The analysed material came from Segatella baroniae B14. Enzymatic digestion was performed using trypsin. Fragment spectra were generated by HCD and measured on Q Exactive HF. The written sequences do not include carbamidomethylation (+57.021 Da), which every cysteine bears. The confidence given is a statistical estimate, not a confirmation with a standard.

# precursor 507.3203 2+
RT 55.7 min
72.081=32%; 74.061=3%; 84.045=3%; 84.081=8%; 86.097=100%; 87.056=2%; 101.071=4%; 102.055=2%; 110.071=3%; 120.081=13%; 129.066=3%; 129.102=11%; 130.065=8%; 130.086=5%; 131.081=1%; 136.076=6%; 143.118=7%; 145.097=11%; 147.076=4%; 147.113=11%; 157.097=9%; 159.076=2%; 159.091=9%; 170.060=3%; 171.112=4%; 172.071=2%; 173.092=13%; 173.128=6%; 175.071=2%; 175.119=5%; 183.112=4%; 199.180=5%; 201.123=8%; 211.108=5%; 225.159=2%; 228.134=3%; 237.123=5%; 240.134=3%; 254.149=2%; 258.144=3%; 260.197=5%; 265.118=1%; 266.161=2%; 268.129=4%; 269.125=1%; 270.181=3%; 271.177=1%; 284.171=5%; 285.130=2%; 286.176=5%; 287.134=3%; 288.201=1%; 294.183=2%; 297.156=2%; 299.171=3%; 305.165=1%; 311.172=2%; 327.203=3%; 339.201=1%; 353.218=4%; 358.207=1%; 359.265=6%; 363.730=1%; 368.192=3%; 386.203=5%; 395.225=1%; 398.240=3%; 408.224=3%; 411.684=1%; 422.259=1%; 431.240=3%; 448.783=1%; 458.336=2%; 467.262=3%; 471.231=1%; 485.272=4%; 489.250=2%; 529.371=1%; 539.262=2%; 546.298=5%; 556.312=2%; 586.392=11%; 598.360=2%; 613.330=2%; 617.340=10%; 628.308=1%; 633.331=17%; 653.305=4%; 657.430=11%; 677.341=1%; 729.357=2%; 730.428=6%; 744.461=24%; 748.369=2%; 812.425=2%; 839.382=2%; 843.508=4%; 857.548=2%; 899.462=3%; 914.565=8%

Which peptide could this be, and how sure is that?
- VGLSAGAVVIK (prob. 99%)

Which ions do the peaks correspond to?
ion	m/z
immonium V	72.08
immonium K-NH3	84.08
immonium L/I	86.10
AG-CO internal	101.07
AG internal	129.07
a(2)	129.10
y(1)-NH3	130.09
SA-CO internal	131.08
GL-CO internal	143.12
y(1)	147.11
b(2)	157.10
SA internal	159.08
GL internal	171.11
LS-CO internal	173.13
LS-H2O internal	183.11
LS internal	201.12
GAV internal	228.13
GLS-H2O internal	240.13
GLS internal	258.14
y(2)	260.20
b(3)	270.18
SAGA internal	287.13
AGAV internal	299.17
GAVV internal	327.20
b(4)-H2O	339.20
y(3)	359.27
y(8)-H2O²⁺	363.73
y(10)-H2O²⁺	448.78
y(4)	458.34
b(6)-H2O	467.26
b(6)	485.27
y(5)	529.37
b(7)	556.31
y(6)	586.39
y(7)	657.43
y(8)	744.46
y(9)	857.55
y(10)	914.57
Likely co-fragmented peptide: TALISVFHK [z=2] - b(2) 173.09, y(2) 284.17, b(3) 286.18, y(3) 431.24, y(5) 617.34, y(6) 730.43, y(7) 843.51